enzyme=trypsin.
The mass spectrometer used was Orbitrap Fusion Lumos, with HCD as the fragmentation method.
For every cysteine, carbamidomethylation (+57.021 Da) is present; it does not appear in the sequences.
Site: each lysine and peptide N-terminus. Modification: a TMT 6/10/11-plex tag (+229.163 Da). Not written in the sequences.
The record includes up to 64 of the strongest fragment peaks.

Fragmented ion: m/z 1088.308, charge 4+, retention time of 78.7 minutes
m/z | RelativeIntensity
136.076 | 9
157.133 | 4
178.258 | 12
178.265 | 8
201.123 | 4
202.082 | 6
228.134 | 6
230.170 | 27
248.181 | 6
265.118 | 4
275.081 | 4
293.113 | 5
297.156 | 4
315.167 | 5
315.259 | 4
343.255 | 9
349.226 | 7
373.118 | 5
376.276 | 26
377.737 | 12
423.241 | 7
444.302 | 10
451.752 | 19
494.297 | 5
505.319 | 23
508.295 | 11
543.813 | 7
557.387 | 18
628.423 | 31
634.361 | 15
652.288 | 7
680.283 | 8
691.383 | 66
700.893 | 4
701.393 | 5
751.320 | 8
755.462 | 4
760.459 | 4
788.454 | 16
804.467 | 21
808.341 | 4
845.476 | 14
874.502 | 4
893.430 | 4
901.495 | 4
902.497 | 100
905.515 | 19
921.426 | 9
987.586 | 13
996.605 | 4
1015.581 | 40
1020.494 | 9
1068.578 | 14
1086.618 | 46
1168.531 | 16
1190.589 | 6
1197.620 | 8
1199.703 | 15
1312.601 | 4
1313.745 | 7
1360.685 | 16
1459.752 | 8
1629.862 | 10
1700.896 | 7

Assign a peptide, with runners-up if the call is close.
LTLACGGIALNSLDDLNPDCLGHAGLVYEYTLGEEK
Conf.: 99%

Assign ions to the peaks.
ion	m/z
y1 +K	376.276
y2 +E	505.319
y3 +E	634.361
y4 +G	691.383
y5 +L	804.467
y6 +T	905.515
y7 +Y	1068.578
y8 +E	1197.620
y9 +Y	1360.685
y10 +V	1459.752
y12 +GL	1629.862
y13 +A	1700.896
y19(2+)	1190.589
b1 +L	343.255
b2 +T	444.302
b3 +L	557.387
b4 +A	628.423
b5 +C	788.454
b6 +G	845.476
b7 +G	902.497
b8 +I	1015.581
b9 +A	1086.618
b10 +L	1199.703
b11 +N	1313.745
a1	315.259
a5	760.459
a7	874.502
a8	987.586
int(SL)	201.123
int(NS)	202.082
int(LN)	228.134
int(YT)	265.118
int(CGG)	275.081
int(YE)	293.113
int(LNS-18)	297.156
int(LNS)	315.167
int(PDC)	373.118
int(PDCLGH)	680.283
immonium Y	136.076
intact tag	230.170

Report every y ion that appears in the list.
y1, y2, y3, y4, y5, y6, y7, y8, y9, y10, y12, y13 and y19.